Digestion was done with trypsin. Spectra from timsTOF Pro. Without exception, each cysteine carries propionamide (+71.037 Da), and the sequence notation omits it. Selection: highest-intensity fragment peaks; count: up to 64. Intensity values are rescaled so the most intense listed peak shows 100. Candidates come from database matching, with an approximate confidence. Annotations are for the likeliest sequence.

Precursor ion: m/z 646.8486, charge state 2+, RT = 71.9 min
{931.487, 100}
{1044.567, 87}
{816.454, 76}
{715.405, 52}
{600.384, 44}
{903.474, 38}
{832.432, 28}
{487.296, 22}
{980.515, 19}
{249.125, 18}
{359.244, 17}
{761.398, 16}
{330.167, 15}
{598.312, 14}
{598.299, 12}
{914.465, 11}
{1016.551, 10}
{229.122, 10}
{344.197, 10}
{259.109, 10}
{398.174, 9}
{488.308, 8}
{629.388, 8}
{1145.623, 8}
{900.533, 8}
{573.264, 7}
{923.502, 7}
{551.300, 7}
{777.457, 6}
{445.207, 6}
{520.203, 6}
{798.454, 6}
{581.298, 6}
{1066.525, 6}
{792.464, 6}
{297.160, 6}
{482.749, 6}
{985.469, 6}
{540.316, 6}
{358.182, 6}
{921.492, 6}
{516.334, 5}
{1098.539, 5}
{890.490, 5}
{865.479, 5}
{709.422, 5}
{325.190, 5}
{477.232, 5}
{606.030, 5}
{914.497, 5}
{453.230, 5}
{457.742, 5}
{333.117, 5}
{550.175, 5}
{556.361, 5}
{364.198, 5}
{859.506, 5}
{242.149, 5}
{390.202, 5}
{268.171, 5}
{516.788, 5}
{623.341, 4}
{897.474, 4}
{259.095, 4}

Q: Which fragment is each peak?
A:
359.244  y3 +ALR
487.296  y4 +Q
600.384  y5 +L
715.405  y6 +D
816.454  y7 +T
931.487  y8 +D
1044.567  y9 +L
1145.623  y10 +T
249.125  b2 +FT
477.232  b4 +LD
798.454  y7-H2O
914.465  y8-NH3
344.197  b3-H2O
242.149  LQ internal
330.167  TLD internal

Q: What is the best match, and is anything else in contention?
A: FTLDTDLQALR 99%

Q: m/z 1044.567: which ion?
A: That peak, m/z 1044.567, is y9: the last 9 residues (LDTDLQALR), charge 1+.